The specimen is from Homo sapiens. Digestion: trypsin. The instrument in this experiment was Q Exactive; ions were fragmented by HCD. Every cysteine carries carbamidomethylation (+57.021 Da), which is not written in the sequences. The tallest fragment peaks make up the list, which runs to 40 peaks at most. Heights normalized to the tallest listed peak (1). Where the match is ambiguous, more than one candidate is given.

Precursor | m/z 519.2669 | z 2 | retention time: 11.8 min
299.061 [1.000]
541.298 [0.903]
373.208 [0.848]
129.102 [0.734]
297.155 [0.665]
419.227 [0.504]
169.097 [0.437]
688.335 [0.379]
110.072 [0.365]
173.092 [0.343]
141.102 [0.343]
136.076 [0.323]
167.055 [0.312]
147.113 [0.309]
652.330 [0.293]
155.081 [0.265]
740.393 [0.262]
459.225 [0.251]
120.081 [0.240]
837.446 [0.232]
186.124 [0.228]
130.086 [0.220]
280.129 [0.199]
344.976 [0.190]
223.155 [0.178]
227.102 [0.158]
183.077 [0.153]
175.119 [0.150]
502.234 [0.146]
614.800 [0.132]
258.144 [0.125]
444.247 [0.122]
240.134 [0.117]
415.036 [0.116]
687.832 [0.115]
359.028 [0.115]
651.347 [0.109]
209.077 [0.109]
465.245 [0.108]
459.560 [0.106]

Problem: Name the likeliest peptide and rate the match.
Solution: EAPAQPAPEK
Reliability: 0.99

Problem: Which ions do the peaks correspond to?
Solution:
129.10 y1-H2O
130.09 y1-NH3
147.11 y1
173.09 a2
183.08 b2-H2O
240.13 internal APA
258.14 y2-H2O
280.13 b3-H2O
297.16 internal PAQ
373.21 y3
419.23 y8(2+)
444.25 y4
465.25 internal PAQPA
541.30 y5
651.35 y6-H2O
652.33 y6-NH3
740.39 y7
837.45 y8

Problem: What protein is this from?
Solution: Splicing factor 3A subunit 2 (SF3A2, Q15428), residues 92 to 101.